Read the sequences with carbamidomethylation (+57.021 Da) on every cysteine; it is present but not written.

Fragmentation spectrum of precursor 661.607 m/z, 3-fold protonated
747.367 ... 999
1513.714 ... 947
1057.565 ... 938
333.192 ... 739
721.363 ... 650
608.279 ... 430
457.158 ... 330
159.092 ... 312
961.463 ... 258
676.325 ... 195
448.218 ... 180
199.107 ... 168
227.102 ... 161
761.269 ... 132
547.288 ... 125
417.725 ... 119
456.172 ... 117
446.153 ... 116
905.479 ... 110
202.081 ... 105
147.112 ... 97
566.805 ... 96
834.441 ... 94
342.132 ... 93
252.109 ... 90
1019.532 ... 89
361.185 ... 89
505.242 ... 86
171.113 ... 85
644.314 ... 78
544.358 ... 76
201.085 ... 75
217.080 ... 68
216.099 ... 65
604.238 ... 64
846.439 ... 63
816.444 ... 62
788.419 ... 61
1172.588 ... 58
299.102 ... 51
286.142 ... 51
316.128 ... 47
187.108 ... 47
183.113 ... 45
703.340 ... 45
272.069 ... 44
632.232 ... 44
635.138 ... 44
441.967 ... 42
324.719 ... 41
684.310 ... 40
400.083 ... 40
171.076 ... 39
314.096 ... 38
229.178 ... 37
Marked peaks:
- 147.112: y1
- 159.092: W immonium
- 202.081: b2
- 216.099: y3-NH3++
- 286.142: internal DVA
- 299.102: b3-H2O
- 333.192: y2
- 446.153: b4
- 448.218: y3
- 547.288: y4
- 604.238: a5
- 632.232: b5
- 676.325: y5
- 747.367: y6
- 761.269: b6
- 846.439: y7
- 961.463: y8
Suggested sequence: SNDEWECTDVAEVDWK
Posterior probability: 0.99
Molecular formula: C84H119N21O33S | Monoisotopic mass: 1981.8000 Da | Bonds covered: 12 of 15 | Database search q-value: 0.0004 | Protein match: DNA repair protein brc-2 (brc-2, G5EG86) | Protein's organism: Caenorhabditis elegans | Observed mass: 1981.799 Da | Order not shown by the fragments: S1-N2, D3-E4, C7-T8

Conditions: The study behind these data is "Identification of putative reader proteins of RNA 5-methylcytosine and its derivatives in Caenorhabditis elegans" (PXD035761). Sample origin: Caenorhabditis elegans. Protein digestion was performed with trypsin. MS used: Q Exactive. The software merged each recognised isotope cluster into one peak at charge 1.